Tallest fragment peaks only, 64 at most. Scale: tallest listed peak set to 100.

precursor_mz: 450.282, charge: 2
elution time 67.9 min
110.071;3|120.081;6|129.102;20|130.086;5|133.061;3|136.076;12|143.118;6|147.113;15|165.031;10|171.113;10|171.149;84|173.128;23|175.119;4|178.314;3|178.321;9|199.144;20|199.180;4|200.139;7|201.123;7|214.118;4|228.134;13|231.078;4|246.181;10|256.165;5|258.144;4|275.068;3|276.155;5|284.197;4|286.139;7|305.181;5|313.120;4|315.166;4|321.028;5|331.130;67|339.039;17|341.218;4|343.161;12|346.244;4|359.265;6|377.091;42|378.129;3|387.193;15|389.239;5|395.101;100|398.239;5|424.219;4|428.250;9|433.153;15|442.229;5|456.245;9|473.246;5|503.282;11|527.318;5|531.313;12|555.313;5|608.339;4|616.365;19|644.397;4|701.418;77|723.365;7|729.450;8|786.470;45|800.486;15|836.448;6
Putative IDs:
1. IGILNLEK [more likely than not]
2. IGLLNLEK [less likely]
Mass alone cannot separate the I and L versions.
Fragment matches, taking the likeliest candidate: 786.470 -> y7+, 129.102 -> y1-H2O+, 616.365 -> y5+, 147.113 -> y1+, 503.282 -> y4+, 171.113 -> b2+, 729.450 -> y6+, 143.118 -> a2+, 130.086 -> y1-NH3+, 389.239 -> y3+, 276.155 -> y2+, 284.197 -> b3+, 258.144 -> y2-H2O+

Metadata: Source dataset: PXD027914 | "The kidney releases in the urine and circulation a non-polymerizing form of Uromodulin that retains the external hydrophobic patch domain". Digestion protease: trypsin. Acquired with HCD fragmentation.